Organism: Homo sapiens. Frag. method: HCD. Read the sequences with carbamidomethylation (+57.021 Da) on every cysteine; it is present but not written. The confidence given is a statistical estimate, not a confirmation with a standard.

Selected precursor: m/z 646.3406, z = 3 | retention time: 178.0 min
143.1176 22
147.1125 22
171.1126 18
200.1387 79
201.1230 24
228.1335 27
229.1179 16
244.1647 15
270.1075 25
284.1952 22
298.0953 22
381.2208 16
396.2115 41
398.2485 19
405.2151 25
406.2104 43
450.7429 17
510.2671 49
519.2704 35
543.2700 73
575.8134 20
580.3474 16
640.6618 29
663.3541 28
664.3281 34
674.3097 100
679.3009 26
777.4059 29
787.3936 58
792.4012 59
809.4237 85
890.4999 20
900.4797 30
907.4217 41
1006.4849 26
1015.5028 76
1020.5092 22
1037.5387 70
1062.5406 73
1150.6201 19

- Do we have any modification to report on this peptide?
  No modifications to list.

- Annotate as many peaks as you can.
  147.1125 is y1, 406.2104 is y3, 543.2700 is y4, 674.3097 is y5, 787.3936 is y6, 900.4797 is y7, 450.7429 is y7++, 1015.5028 is y8, 398.2485 is b3, 809.4237 is b7, 405.2151 is b7++, 1037.5387 is b9, 519.2704 is b9++, 1150.6201 is b10, 575.8134 is b10++, 381.2208 is b3-NH3, 663.3541 is b6-NH3, 792.4012 is b7-NH3, 396.2115 is b7-H2O++, 1020.5092 is b9-NH3, 510.2671 is b9-H2O++, 640.6618 is parent-NH3+++, 201.1230 is int(ID-CO), 229.1179 is int(ID), 298.0953 is int(HC)

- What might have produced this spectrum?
  #1 QLRPGQEIDLLMHCVK: 99%